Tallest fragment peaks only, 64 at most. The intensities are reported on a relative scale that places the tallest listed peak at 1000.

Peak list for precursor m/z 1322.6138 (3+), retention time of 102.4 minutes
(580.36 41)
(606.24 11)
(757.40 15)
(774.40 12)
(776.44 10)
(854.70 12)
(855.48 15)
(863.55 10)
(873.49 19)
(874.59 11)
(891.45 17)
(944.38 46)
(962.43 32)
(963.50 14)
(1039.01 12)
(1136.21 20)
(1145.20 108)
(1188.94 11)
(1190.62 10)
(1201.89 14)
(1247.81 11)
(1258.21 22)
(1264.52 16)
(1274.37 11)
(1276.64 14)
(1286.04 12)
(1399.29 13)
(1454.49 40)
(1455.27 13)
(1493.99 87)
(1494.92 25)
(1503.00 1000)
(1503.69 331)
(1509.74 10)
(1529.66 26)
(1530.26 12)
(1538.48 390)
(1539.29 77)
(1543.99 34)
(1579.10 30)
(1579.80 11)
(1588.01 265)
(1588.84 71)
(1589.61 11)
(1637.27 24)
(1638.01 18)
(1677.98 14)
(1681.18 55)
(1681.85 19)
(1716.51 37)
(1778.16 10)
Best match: C(+57.02)SGTEASVVAPPPVVLLPDVETPSEEDC(+57.02)MFGN(+0.98)GKGYR
Probability correct: 40%
Other contenders: something unlisted 60%
Observed mass: 3964.820 Da
Fragment assignments: 580.36 y5; 1145.20 y20++; 1454.49 y26++; 1503.00 y27++ +P; 1538.48 y28++ +A; 1588.01 y29++ +V; 1637.27 y30++ +V; 1681.18 y31++ +S; 1716.51 y32++ +A; 962.43 b10; 1493.99 y27-H2O++; 944.38 b10-H2O; 963.50 b10 isotope

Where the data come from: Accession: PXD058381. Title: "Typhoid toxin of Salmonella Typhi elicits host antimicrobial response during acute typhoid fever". Sample origin: Homo sapiens. Plasma proteomics of human participants challenged with wild-type toxigenic or toxin-negative Salmonella Typhi, compared with uninfected baseline samples. The study asks which host proteins are released in response to typhoid toxin during bacteraemia. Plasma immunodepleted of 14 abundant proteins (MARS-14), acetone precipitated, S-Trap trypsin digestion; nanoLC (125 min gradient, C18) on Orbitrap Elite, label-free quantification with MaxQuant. Recorded for this sample: material: blood plasma, immunodepleted of 14 abundant proteins. Peptides were generated by digestion with trypsin. Instrument used: LTQ Orbitrap Elite. Fragmentation used: CID. Fragments were measured at unit resolution, so match them within 0.5 m/z.